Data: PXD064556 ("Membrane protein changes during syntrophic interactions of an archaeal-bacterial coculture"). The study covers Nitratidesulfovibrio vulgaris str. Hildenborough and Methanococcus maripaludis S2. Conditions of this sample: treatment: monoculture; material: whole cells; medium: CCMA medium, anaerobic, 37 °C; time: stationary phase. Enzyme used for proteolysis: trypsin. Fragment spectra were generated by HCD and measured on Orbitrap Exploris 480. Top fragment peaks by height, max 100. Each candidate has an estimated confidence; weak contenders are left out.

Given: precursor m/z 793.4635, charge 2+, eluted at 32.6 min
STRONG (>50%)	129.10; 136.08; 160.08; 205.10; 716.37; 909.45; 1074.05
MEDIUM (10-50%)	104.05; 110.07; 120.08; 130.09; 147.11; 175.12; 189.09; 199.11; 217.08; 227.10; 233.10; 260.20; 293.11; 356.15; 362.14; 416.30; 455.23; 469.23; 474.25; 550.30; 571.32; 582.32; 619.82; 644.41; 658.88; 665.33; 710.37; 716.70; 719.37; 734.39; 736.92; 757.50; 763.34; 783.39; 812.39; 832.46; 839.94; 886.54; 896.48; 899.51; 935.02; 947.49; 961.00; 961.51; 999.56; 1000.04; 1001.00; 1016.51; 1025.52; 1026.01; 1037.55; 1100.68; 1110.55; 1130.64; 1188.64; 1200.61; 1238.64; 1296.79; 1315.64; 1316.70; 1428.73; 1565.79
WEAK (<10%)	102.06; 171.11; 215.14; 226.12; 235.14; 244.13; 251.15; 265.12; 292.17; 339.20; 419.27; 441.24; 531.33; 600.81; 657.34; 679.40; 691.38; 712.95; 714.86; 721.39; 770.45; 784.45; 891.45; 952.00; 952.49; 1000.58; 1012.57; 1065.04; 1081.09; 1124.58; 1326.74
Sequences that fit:
  IGVSVSNLKDALEIK, 0.90
Modifications: none; Elemental formula: C70H124N18O23; Intensity explained: 12%; Precursor neutral mass: 1584.912 Da; Order not shown by the fragments: S4-V5, S6-L8, K9-E13
Annotated peaks: y1 (147.11); y2 (260.20); y10 (1130.64); y12^2+ (658.88); y14^2+ (736.92); b2 (171.11); b8 (770.45); b13 (1326.74); y1-H2O (129.10); y1-NH3 (130.09); b4-H2O (339.20); prec-H2O^2+ (784.45); E immonium (102.06)